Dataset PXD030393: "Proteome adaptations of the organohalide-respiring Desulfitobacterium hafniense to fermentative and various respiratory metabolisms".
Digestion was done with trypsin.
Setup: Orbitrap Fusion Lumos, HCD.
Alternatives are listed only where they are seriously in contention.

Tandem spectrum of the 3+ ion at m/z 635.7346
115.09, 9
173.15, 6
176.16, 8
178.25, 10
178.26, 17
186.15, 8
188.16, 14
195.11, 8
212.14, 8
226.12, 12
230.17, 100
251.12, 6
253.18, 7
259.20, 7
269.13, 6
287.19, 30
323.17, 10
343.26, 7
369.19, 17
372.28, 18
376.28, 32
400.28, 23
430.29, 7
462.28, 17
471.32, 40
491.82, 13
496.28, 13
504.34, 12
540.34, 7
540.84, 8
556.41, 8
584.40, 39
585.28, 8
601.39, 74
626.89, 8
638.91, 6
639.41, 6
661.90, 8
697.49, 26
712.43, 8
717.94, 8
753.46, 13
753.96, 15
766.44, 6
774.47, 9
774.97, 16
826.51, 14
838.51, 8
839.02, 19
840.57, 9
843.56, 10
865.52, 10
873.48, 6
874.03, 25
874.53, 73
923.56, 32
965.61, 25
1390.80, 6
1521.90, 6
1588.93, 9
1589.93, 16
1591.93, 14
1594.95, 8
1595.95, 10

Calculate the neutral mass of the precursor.
M = (m/z − 1.00728) × 3 = 1904.182 Da.

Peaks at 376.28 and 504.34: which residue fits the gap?
Difference 128.06, in line with glutamine (Q) (residue mass 128.06).

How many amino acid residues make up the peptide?
13 residues.

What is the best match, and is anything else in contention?
(+229.16)-GIALLERPPQPQK(+229.16), probability 0.99

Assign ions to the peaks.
{"230.17": "intact tag", "601.39": "y3", "471.32": "b3", "584.40": "b4", "376.28": "y1", "923.56": "y6", "287.19": "b1", "697.49": "b5", "965.61": "b7-NH3", "400.28": "b2", "372.28": "a2", "462.28": "y6 2+", "753.96": "y11 2+ isotope", "826.51": "y5", "491.82": "b7 2+", "753.46": "y11 2+", "226.12": "internal PQ", "504.34": "y2", "323.17": "internal PPQ", "540.84": "y7 2+ isotope", "712.43": "y4-NH3", "717.94": "y10 2+", "556.41": "a4", "195.11": "internal PP", "259.20": "a1", "540.34": "y7 2+"}

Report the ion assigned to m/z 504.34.
The ion y2 gives the peak at m/z 504.34; it corresponds to the last 2 residues (QK), charge 1+.